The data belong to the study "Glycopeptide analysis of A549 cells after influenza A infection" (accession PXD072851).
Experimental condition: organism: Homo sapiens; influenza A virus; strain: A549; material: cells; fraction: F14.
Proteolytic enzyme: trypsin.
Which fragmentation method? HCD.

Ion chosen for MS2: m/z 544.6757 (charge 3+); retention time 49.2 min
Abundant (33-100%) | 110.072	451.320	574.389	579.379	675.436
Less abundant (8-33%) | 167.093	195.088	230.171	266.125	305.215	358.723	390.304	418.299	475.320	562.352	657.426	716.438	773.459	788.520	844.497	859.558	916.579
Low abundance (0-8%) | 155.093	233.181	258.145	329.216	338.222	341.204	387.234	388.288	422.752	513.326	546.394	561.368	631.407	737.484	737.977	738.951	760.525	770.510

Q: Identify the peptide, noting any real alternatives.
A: [TMTpro]-IGVTLAGHQK[TMTpro] 0.99

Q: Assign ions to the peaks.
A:
immonium H	110.072
GH-CO internal	167.093
GH internal	195.088
GVT internal	258.145
HQ internal	266.125
cleaved tag	305.215
y3++	358.723
y4++	387.234
a1	390.304
b1	418.299
y5++	422.752
y1	451.320
b2	475.320
a3	546.394
y2-H2O	561.368
y2-NH3	562.352
b3	574.389
y2	579.379
b4-H2O	657.426
b4	675.436
y3	716.438
a5	760.525
b5-H2O	770.510
y4	773.459
b5	788.520
y5	844.497
b6	859.558
b7	916.579